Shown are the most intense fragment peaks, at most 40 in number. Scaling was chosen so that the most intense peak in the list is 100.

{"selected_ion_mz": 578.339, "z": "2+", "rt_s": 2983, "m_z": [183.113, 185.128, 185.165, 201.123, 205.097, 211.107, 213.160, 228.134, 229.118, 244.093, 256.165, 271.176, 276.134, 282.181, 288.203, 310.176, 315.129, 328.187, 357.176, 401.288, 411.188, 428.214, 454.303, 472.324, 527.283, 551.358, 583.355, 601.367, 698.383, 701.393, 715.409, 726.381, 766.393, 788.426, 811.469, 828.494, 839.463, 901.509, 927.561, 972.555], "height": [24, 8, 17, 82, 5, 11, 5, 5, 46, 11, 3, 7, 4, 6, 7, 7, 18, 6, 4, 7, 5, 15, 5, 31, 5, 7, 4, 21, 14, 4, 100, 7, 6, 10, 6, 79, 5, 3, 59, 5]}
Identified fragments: 288.203 y2 | 401.288 y3 | 472.324 y4 | 601.367 y5 | 715.409 y6 | 828.494 y7 | 927.561 y8 | 229.118 b2 | 328.187 b3 | 271.176 y2-NH3 | 583.355 y5-H2O | 698.383 y6-NH3 | 811.469 y7-NH3 | 211.107 b2-H2O | 310.176 b3-H2O | 201.123 a2 | 185.165 int(VI-CO) | 213.160 int(VI) | 228.134 int(IN) | 244.093 int(NE) | 315.129 int(NEA) | 357.176 int(INE) | 428.214 int(INEA)
Match: EVVINEALIR
Certainty: 99%
Calculated mass: 1154.6659 Da; Explained intensity: 83%; Cleavages seen: 7 of 9; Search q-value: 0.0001; Protein: Centrosomal protein of 97 kDa (LMXM_29_3640, E9B1D8); Protein positions: 16-25; Measured neutral mass: 1154.663 Da; Order taken from the database: E1-V2, I9-R10
Likely co-fragmented peptide: ALALSAAELAAR, 2+, precursor 578.84. Ions: 185.128 b2 | 256.165 b3 | 701.393 y7 | 788.426 y8 | 901.509 y9

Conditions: Organism(s): Leishmania mexicana MHOM/GT/2001/U1103. The sample: strain: MHOM/GT/2001/U1103 Cas9 T7; material: flagellar skeletons (axonemes) of promastigotes; genotype: parental (Cas9 T7); extract: detergent- and salt-insoluble flagellar skeleton fraction. Cleavage enzyme: trypsin. Data were collected with HCD fragmentation on Q Exactive.